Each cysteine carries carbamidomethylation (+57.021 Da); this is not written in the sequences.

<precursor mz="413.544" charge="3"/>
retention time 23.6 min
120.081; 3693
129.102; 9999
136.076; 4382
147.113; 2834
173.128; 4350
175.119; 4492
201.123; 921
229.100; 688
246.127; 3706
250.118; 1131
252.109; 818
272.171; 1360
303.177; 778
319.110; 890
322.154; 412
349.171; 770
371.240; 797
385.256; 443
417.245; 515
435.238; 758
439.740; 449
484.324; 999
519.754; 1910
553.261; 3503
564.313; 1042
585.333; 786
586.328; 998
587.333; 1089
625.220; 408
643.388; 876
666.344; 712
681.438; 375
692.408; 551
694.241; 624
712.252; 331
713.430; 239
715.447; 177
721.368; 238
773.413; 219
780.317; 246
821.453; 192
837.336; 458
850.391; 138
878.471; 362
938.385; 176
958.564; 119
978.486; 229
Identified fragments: 175.119 (y1 +R); 417.245 (y3 +IE); 564.313 (y4 +F); 692.408 (y5 +K); 821.453 (y6 +E); 878.471 (y7 +G); 439.740 (y7++); 519.754 (y8++ +C); 201.123 (b2 +SI); 173.128 (a2); 120.081 (immonium F)
What it could be:
  SICGEKFIER (99%)
Calculated mass: 1237.6125 Da
From protein: Putative ATP-dependent RNA helicase DHX57 (DHX57, Q6P158)
Location: 257-266
Neutral mass: 1237.610 Da
Residues whose order the peaks leave open: S1-I2, I8-E9

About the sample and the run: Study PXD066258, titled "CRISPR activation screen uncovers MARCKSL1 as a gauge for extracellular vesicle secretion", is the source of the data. Species: Homo sapiens. Enzyme: trypsin. The experiment used HCD for fragmentation.